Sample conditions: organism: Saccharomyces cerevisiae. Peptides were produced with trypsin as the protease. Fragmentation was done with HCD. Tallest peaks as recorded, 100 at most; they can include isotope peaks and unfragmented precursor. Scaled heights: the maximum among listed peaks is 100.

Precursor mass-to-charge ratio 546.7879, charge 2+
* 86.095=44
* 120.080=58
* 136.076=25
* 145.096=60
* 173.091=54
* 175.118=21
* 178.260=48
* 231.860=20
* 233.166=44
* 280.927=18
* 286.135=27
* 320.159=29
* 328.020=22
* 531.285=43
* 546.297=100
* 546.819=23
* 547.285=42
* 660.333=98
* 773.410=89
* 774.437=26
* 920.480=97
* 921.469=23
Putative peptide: TAFLEEVQR
P(correct): 0.99
Other possibilities: nothing close
Modifications: none
Calculated mass: 1091.5611 Da
Intensity explained: 59%
Bonds covered: 5 of 8
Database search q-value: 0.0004
Neutral mass: 1091.561 Da
Ions assigned: 86.10 is imm(L/I), 120.08 is imm(F), 145.10 is a2, 173.09 is b2, 175.12 is y1, 320.16 is b3, 531.29 is y4, 660.33 is y5, 773.41 is y6, 920.48 is y7